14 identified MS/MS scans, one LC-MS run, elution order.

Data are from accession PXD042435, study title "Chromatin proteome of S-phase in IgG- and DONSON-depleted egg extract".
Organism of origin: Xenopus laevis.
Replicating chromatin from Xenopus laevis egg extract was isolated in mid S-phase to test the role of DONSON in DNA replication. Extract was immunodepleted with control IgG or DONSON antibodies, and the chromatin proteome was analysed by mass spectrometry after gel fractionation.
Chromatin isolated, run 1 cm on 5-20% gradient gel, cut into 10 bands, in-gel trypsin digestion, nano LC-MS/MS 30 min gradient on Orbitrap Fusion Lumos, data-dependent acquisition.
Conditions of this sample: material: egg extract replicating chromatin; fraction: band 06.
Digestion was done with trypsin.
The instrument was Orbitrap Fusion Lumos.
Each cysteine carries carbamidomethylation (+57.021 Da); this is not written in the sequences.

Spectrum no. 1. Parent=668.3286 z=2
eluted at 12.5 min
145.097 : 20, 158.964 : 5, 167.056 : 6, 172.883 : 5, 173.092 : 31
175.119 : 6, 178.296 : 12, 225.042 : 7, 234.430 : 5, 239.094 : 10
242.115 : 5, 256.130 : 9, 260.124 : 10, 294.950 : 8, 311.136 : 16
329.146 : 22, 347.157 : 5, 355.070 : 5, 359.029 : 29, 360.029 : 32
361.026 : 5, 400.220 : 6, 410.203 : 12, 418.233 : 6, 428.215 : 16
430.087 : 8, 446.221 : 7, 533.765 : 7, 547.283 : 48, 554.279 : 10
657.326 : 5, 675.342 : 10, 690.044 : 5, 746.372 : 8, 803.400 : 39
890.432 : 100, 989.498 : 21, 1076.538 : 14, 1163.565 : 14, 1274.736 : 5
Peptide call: TASSVSGAQPSSTR [near certain, 99%]
Labelled peaks:
145.097 a2
173.092 b2
175.119 y1
242.115 b3-H2O
260.124 b3
329.146 b4-H2O
347.157 b4
428.215 b5-H2O
446.221 b5
547.283 y5
657.326 y6-H2O
675.342 y6
746.372 y7
803.400 y8
890.432 y9
989.498 y10
1076.538 y11
1163.565 y12

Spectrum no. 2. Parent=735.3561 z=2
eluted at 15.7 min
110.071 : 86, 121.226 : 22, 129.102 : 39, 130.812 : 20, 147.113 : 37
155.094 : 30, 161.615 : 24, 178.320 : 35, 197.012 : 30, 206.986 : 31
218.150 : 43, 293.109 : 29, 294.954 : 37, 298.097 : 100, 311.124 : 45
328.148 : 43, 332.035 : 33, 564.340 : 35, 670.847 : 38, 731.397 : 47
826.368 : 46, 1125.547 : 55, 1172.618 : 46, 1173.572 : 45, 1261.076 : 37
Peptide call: HCVVQDSPESLAK [very likely, 90%]
Labelled peaks:
110.071 imm. H
129.102 y1-H2O
147.113 y1
218.150 y2
298.097 b2
731.397 y7
1172.618 y11

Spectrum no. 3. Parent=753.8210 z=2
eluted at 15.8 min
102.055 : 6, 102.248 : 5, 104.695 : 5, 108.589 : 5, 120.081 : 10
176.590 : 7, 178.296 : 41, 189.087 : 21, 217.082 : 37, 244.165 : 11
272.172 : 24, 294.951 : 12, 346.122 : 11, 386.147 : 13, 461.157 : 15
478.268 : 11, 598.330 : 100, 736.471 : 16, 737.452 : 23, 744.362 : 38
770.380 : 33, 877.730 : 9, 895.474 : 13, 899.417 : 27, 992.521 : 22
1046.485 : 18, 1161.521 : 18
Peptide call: SEEDFEGDPQTPR [near certain, 99%]
Labelled peaks:
102.055 imm. E
120.081 imm. F
189.087 a2
217.082 b2
272.172 y2
346.122 b3
461.157 b4
598.330 y5
770.380 y7
899.417 y8
1046.485 y9
1161.521 y10

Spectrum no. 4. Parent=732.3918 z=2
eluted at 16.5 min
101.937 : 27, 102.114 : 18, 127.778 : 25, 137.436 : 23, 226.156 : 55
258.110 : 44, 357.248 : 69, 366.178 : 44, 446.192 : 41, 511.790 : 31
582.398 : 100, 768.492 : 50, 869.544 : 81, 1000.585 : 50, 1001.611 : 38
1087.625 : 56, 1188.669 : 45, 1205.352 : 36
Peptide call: SSTTSMTSVPKPLK [near certain, 99%]
Labelled peaks:
226.156 internal PK
258.110 b3-H2O
357.248 y3
446.192 b5-H2O
582.398 y5
768.492 y7
869.544 y8
1000.585 y9
1087.625 y10
1188.669 y11

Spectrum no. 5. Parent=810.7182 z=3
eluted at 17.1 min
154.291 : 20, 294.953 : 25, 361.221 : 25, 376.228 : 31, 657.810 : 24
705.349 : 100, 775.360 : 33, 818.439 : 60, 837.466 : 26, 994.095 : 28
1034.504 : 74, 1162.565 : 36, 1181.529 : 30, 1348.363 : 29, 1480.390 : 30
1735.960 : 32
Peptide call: TDKDLHDENLSQDTLSQESVR [very likely, 90%]
Labelled peaks:
361.221 y3
705.349 y6
818.439 y7
1034.504 y9
1162.565 y10
1181.529 b10

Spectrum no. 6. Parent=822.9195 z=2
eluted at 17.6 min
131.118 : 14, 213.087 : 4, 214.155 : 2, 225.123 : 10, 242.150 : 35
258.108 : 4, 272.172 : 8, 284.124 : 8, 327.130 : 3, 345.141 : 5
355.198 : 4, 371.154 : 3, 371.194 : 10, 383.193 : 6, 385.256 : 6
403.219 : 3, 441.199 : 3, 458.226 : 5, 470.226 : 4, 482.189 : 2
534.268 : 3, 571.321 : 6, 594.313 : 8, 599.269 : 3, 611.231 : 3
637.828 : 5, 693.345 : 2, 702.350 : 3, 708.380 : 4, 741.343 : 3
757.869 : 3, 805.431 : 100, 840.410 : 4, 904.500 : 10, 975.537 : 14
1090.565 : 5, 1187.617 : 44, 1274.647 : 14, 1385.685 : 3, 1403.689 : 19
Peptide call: LQESPDAVPHGELPR [near certain, 99%]
Labelled peaks:
213.087 internal PD
214.155 a2
225.123 b2-NH3
242.150 b2
258.108 internal QE
272.172 y2
284.124 internal PDA
327.130 internal QES-H2O
345.141 internal QES
371.154 internal SPDA
371.194 b3
383.193 internal PDAV
385.256 y3
403.219 y7 2+
441.199 b4-NH3
458.226 b4
534.268 internal PHGEL
571.321 y5
594.313 y11 2+
637.828 y12 2+
693.345 y13-H2O 2+
702.350 y13 2+
708.380 y6
741.343 b7
757.869 y14-NH3 2+
805.431 y7
840.410 b8
904.500 y8
975.537 y9
1090.565 y10
1187.617 y11
1274.647 y12
1385.685 y13-H2O
1403.689 y13

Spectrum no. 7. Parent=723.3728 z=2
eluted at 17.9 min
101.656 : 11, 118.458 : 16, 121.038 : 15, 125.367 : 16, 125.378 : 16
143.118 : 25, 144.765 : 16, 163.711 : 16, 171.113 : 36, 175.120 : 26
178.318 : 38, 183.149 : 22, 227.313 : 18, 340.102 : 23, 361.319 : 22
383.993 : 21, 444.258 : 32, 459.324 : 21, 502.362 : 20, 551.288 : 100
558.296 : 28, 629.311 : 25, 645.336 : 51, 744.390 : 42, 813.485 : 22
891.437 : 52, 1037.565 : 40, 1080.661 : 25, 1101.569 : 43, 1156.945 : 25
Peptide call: VASSPIM[Oxidation]VSNPATR [near certain, 99%]
Labelled peaks:
143.118 a2
171.113 b2
175.120 y1
444.258 y4
551.288 y10 2+
558.296 y5
629.311 y12-H2O 2+
645.336 y6
744.390 y7
891.437 y8
1101.569 y10

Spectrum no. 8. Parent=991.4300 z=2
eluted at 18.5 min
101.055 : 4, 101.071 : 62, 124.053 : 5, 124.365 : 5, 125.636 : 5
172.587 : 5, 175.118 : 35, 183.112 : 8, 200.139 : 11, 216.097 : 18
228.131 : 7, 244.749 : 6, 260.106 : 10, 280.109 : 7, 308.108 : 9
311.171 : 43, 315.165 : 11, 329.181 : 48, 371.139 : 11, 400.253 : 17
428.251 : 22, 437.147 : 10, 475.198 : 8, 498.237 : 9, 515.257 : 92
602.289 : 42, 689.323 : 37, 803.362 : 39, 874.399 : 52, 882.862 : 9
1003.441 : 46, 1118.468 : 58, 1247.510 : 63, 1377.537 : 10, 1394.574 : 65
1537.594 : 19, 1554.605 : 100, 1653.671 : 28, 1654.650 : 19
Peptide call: LSQVCFEDEANSSPQDR [near certain, 99%]
Labelled peaks:
101.071 imm. Q
175.118 y1
183.112 b2-H2O
216.097 internal SQ
260.106 internal VC
280.109 internal CF-CO
308.108 internal CF
311.171 b3-H2O
315.165 internal SQV
329.181 b3
400.253 a4
428.251 b4
437.147 internal CFE
475.198 internal SQVC
515.257 y4
602.289 y5
689.323 y6
803.362 y7
874.399 y8
882.862 y15-NH3 2+
1003.441 y9
1118.468 y10
1247.510 y11
1394.574 y12
1537.594 y13-NH3
1554.605 y13
1653.671 y14

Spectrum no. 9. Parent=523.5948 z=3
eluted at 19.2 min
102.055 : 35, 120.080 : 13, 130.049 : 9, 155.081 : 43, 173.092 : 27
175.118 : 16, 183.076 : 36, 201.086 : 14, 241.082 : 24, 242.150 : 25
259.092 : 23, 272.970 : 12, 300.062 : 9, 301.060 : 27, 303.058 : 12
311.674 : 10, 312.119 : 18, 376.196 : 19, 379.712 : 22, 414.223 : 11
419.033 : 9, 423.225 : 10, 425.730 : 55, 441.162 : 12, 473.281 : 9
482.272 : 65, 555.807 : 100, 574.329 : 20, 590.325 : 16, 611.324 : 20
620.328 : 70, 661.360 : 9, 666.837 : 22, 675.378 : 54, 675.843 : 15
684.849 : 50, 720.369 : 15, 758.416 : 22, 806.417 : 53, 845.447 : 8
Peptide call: EAEEFIVEQYRR [near certain, 99%]
Labelled peaks:
102.055 a1
120.080 imm. F
173.092 a2
175.118 y1
183.076 b2-H2O
201.086 b2
241.082 internal EE-H2O
259.092 internal EE
311.674 y4 2+
312.119 b3-H2O
376.196 y5 2+
425.730 y6 2+
441.162 b4-H2O
482.272 y7 2+
555.807 y8 2+
611.324 y9-H2O 2+
620.328 y9 2+
675.843 y10-H2O 2+
684.849 y10 2+
720.369 y11 2+
Another precursor seems to contribute: AGIMTTLNAR (2+, m/z 524.28): b3 242.150, y4 473.281, y5 574.329, y6 675.378, y7 806.417

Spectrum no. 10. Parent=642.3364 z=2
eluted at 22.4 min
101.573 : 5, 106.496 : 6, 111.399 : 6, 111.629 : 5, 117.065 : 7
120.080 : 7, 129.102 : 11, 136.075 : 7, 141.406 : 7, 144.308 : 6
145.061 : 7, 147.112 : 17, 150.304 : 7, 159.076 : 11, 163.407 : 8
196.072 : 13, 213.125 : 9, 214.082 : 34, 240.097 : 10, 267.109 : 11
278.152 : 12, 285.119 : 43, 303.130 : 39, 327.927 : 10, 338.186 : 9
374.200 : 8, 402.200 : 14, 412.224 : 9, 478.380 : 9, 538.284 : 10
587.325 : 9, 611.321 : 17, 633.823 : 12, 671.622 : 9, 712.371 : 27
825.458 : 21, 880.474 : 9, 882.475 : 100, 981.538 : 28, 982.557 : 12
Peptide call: GSSAVGLTAYVMK [near certain, 99%]
Labelled peaks:
117.065 a2
129.102 y1-H2O
136.075 imm. Y
145.061 b2
147.112 y1
159.076 internal SA
214.082 b3-H2O
278.152 y2
285.119 b4-H2O
303.130 b4
402.200 b5
611.321 y5
633.823 precursor-NH3 2+
712.371 y6
825.458 y7
882.475 y8
981.538 y9

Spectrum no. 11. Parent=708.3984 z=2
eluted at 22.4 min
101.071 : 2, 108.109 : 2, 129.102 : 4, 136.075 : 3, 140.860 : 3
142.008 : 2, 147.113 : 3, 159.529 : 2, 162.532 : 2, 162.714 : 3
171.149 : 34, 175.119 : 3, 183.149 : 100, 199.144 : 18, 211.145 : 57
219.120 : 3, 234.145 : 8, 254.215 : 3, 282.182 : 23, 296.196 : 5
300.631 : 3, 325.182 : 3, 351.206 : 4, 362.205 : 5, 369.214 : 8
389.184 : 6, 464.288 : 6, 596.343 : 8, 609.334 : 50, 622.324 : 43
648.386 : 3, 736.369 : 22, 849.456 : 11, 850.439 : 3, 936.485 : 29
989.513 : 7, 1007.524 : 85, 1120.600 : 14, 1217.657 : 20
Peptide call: VVPIASLNPYQSK [near certain, 99%]
Labelled peaks:
101.071 imm. Q
129.102 y1-H2O
136.075 imm. Y
147.113 y1
171.149 a2
183.149 internal PI-CO
199.144 b2
211.145 internal PI
234.145 y2
282.182 internal PIA
296.196 b3
362.205 y3
369.214 internal PIAS
389.184 internal PYQ
596.343 internal PIASLN
609.334 y11 2+
622.324 y5
736.369 y6
849.456 y7
936.485 y8
989.513 y9-H2O
1007.524 y9
1120.600 y10
1217.657 y11

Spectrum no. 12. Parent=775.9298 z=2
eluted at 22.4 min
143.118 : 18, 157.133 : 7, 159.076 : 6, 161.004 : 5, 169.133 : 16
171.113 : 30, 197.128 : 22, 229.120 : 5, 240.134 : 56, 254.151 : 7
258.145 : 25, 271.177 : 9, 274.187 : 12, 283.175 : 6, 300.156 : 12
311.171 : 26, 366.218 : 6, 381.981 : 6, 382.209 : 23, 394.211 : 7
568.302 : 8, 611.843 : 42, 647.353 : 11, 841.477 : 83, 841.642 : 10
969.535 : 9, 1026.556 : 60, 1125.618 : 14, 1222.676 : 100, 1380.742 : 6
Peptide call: GISAPVGQPELVEVR [near certain, 99%]
Labelled peaks:
143.118 a2
159.076 internal SA
169.133 internal PV-CO
171.113 b2
197.128 internal PV
229.120 internal VE
240.134 b3-H2O
254.151 internal PVG
258.145 b3
274.187 y2
311.171 b4-H2O
382.209 internal PVGQ
611.843 y11 2+
841.477 y7
969.535 y8
1026.556 y9
1125.618 y10
1222.676 y11
1380.742 y13

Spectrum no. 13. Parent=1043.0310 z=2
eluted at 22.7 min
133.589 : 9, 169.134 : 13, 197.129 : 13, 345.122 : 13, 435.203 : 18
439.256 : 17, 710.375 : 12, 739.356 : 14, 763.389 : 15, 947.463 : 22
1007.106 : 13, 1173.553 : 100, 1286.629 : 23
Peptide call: STPVLETALPESPSQICQK [very likely, 90%]
Labelled peaks:
169.134 internal PV-CO
197.129 internal PV
435.203 y3
439.256 internal PVLE
710.375 b7-H2O
763.389 y6
947.463 y8
1173.553 y10
1286.629 y11

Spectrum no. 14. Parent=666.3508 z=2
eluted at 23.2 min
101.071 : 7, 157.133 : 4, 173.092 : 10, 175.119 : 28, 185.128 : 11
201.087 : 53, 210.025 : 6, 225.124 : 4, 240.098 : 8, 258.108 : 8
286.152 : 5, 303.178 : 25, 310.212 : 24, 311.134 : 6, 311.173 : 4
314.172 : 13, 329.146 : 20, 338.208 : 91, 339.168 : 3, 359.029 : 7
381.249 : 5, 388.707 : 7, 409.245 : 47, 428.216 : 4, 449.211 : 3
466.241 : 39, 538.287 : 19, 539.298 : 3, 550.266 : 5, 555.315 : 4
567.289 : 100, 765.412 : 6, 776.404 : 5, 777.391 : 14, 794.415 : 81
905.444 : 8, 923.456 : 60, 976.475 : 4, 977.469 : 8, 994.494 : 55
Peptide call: [Gln->pyro-Glu]-QLIAEQVTYQR [near certain, 99%]
Labelled peaks:
101.071 imm. Q
157.133 internal IA-CO
173.092 internal AE-CO
175.119 y1
185.128 internal IA
201.087 internal AE
225.124 b2
240.098 internal EQ-H2O
258.108 internal EQ
286.152 y2-NH3
303.178 y2
310.212 a3
311.134 internal AEQ-H2O
314.172 internal IAE
329.146 internal AEQ
338.208 b3
381.249 a4
388.707 y6-H2O 2+
409.245 b4
428.216 internal AEQV
449.211 y3-NH3
466.241 y3
538.287 b5
550.266 y4-NH3
567.289 y4
765.412 b7
776.404 y6-H2O
777.391 y6-NH3
794.415 y6
905.444 y7-H2O
923.456 y7
977.469 y8-NH3
994.494 y8